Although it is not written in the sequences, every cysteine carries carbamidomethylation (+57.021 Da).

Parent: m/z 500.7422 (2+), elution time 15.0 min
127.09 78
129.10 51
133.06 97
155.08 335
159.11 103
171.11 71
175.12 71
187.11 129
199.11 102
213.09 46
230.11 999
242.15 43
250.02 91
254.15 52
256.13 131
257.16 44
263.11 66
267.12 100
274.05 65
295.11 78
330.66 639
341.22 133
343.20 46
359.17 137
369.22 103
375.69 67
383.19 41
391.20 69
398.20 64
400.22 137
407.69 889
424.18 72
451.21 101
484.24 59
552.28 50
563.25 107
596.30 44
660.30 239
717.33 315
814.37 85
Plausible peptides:
  VSPGPGDKPM[Oxidation] (0.99)
Chemical formula: C42H69N11O15S
Monoisotopic mass: 999.4695 Da
Precursor mass error: +0.3 ppm
Bonds covered: 7 of 9
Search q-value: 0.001
Protein match: Uncharacterized protein (AXG93_3506s1130, A0A176VKF2)
Observed mass: 999.470 Da
Termini: one end was not made by the enzyme
Order not fixed by the main ion series: G6-D7, P9-M10
Explained peaks: y2 (263.11), y3 (391.20), y5 (563.25), y6 (660.30), y6 2+ (330.66), y7 (717.33), y7 2+ (359.17), y8 (814.37), y8 2+ (407.69), y9 2+ (451.21), b2 (187.11), y2-CH4SO (199.11), y6-CH4SO (596.30), y8-CH4SO 2+ (375.69), a2 (159.11), internal PG-CO (127.09), internal PG (155.08), internal PGDK (398.20), internal PGPGD (424.18), internal PGPGDK (552.28)

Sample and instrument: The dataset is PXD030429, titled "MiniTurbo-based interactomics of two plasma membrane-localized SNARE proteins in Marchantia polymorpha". Sample species: Marchantia polymorpha. The peptides come from proteins digested with trypsin. Measured on Q Exactive (HCD).